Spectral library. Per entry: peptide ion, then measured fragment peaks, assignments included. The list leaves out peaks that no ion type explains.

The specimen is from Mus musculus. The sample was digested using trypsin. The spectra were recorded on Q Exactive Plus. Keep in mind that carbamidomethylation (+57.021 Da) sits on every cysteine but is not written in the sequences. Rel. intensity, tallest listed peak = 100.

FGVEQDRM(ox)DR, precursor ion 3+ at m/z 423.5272
[101.0707,1] "immonium Q", [102.0547,2] "immonium E", [112.0866,2] "immonium R-NH3", [120.0803,100] "immonium F", [129.1016,14] "GV-CO internal",
[157.0965,3] "GV internal", [175.1180,13] "y1", [177.1012,5] "a2", [205.0956,5] "b2", [265.1441,7] "y4-CH4SO(2+)",
[297.1420,4] "y4(2+)", [386.6870,3] "y6-CH4SO(2+)", [418.6862,2] "y6(2+)", [451.2072,8] "y7-CH4SO(2+)", [474.2028,2] "y7-H2O(2+)",
[483.2057,5] "y7(2+)", [500.7412,14] "y8-CH4SO(2+)", [529.2510,58] "y9-CH4SO(2+)", [532.7388,6] "y8(2+)", [552.2412,5] "y9-H2O(2+)",
[561.2502,23] "y9(2+)", [691.2758,2] "y5-NH3", [948.3776,1] "y7-NH3"
Probability: 99%

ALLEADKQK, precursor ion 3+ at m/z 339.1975
[74.0605,2] "y1(2+)", [84.0446,5] "immonium E-H2O", [84.0810,11] "immonium K-NH3", [86.0967,100] "immonium L/I", [102.0550,4] "immonium E",
[129.1020,15] "y1-H2O", [130.0859,4] "y1-NH3", [147.1121,6] "y1", [157.1331,28] "a2", [185.1281,5] "b2",
[199.1802,7] "LL-CO internal", [215.1382,14] "LE-CO internal", [227.1741,2] "LL internal", [243.1327,7] "LE internal", [244.1297,3] "DK internal",
[257.1603,3] "y2-H2O", [258.1441,4] "y2-NH3", [275.1701,4] "y2", [295.1671,2] "y5(2+)", [350.6832,6] "y6-H2O(2+)",
[359.6892,2] "y6(2+)", [403.2647,4] "y3", [416.2314,6] "y7(2+)", [518.2932,3] "y4", [589.3278,14] "y5",
[700.3578,3] "y6-H2O", [718.3694,11] "y6"
Probability: 99%

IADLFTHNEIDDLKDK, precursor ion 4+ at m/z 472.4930
[130.0859,51] "y1-NH3", [147.1122,89] "y1", [157.1334,91] "a2", [185.1289,26] "b2", [262.1391,100] "y2",
[300.1542,26] "b3", [390.2332,35] "y3", [503.3214,36] "y4", [545.2739,33] "y9(2+)", [613.8076,49] "y10(2+)",
[618.3443,37] "y5", [733.3674,50] "y6", [737.8624,30] "y12(2+)", [1089.5391,89] "y9"
Probability: 99%

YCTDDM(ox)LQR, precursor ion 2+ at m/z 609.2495
[84.0448,6] "immonium Q-NH3", [86.0968,23] "immonium L/I", [101.0710,7] "immonium Q", [104.0531,3] "immonium M", [133.0425,6] "immonium C(cam)",
[136.0754,100] "immonium Y", [175.1186,21] "y1", [286.1495,2] "y2-NH3", [296.1061,6] "a2", [303.1785,7] "y2",
[324.1013,13] "b2", [416.2620,6] "y3", [499.2971,10] "y4-CH4SO", [518.7140,3] "y8-H2O(2+)", [563.2948,6] "y4",
[614.3231,9] "y5-CH4SO", [678.3203,10] "y5", [729.3487,11] "y6-CH4SO", [793.3531,13] "y6", [830.3966,42] "y7-CH4SO",
[894.3929,27] "y7", [990.4269,9] "y8-CH4SO", [1054.4203,2] "y8"
Probability: 99%